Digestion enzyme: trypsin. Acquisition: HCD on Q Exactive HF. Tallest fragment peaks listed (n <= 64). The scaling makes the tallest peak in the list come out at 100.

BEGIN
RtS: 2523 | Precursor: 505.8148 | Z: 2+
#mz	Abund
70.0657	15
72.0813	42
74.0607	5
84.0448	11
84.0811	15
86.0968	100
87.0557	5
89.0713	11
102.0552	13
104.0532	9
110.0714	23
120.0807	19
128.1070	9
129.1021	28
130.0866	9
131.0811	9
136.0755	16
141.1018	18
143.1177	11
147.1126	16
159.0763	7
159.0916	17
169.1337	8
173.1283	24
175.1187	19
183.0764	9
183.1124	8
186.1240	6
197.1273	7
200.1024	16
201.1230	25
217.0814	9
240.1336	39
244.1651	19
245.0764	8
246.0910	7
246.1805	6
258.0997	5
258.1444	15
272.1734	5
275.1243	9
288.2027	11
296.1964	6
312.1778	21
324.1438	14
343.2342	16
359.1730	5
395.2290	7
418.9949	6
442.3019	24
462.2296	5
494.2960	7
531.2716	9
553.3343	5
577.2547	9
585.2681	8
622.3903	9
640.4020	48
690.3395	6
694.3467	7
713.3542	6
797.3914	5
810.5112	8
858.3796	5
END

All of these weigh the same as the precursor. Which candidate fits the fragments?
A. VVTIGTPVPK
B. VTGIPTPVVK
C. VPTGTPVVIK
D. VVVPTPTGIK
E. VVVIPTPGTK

Choice B (VTGIPTPVVK). b and y ions matched: 3 for A, 7 for B, 2 for C, 1 for D and 1 for E.

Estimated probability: 99%
Annotation: 70.0657 -> P immonium | 72.0813 -> V immonium | 74.0607 -> T immonium | 84.0811 -> K-NH3 immonium | 86.0968 -> L/I immonium | 129.1021 -> y1-H2O | 130.0866 -> y1-NH3 | 131.0811 -> internal TG-CO | 147.1126 -> y1 | 159.0763 -> internal TG | 169.1337 -> internal PV-CO | 173.1283 -> a2 | 183.1124 -> b2-H2O | 197.1273 -> internal PV | 201.1230 -> b2 | 240.1336 -> b3-H2O | 246.1805 -> y2 | 258.1444 -> b3 | 296.1964 -> internal PVV | 395.2290 -> internal PTPV | 442.3019 -> y4 | 494.2960 -> internal PTPVV | 622.3903 -> y6-H2O | 640.4020 -> y6 | 810.5112 -> y8